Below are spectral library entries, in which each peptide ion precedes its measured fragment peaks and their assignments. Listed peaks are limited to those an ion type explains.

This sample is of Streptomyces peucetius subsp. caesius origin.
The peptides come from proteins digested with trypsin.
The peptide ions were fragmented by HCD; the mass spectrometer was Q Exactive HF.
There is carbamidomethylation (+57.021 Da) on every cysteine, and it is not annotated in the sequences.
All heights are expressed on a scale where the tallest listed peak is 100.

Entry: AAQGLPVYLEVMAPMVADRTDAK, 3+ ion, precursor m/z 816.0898
218.15	13	y2
257.12	14	AQG internal
268.17	11	GLP internal
271.14	13	b3
299.17	19	QGL internal
328.16	49	b4
353.18	31	y6++
360.19	51	PVY internal
370.21	6	AQGL internal
396.22	22	QGLP internal
406.20	16	YLE internal
413.25	30	a5
424.22	10	b5-NH3
441.25	13	b5
473.28	21	LPVY internal
505.27	10	VYLE internal
590.33	20	y5
602.32	50	PVYLE internal
701.39	30	PVYLEV internal
776.39	12	y7
875.46	7	y8
905.45	10	y16++
1003.51	24	y18++
1085.54	7	y10-H2O
1103.55	100	y10
1174.59	45	y11
1305.63	54	y12
1404.70	25	y13
1533.73	23	y14
1646.83	13	y15
Est. probability: 0.99

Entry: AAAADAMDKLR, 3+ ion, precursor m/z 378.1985
86.10	12	immonium L/I
104.05	15	immonium M
115.09	100	a2
143.08	62	b2
175.12	12	y1
258.11	21	AAD internal
288.20	8	y2
329.14	7	AAAD internal
367.21	18	y6++
416.30	18	y3
424.72	11	y7++
460.24	9	y8++
531.33	29	y4
662.36	21	y5
733.40	19	y6
848.43	25	y7
Est. probability: 0.99